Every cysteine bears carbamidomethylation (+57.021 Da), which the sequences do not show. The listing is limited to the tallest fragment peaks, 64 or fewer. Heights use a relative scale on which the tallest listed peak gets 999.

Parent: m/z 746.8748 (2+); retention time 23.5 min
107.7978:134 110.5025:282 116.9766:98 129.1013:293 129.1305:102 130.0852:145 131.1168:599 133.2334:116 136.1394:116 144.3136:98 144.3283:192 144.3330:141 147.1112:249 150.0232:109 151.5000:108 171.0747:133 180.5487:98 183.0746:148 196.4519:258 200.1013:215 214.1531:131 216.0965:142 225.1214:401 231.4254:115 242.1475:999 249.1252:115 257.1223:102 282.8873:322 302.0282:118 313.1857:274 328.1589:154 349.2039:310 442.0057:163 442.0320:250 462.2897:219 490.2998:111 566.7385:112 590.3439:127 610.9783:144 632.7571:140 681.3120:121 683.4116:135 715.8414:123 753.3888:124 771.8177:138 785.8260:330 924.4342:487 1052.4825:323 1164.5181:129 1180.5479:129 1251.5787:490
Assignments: y(1) +K (147.1112), y(3) +TT (349.2039), y(4) +I (462.2897), y(5) +Q (590.3439), y(8) +SCS (924.4342), y(9) +Q (1052.4825), y(10) +Q (1180.5479), y(11) +A (1251.5787), b(2) +LQ (242.1475), b(3) +A (313.1857), y(1)-18 (129.1013), y(1)-17 (130.0852), b(2)-17 (225.1214), a(2) (214.1531), int. QAQ (328.1589)
Proposed sequence: LQAQQSCSQITTK, firm
Mods: only the fixed ones
Elemental formula: C60H105N19O23S
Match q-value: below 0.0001
From protein: Ninein-like (LOC115596203, A0A671Y6G4)
Position in protein: 1018-1030
Observed mass: 1491.735 Da
Order taken from the database: L1-Q2, S6-S8

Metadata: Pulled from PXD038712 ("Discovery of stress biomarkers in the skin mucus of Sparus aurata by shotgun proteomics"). The biological source of the sample is Sparus aurata. Sample details: material: skin mucus; treatment: hypoxia. Digestion was done with trypsin. Mass spectrometer used: Q Exactive.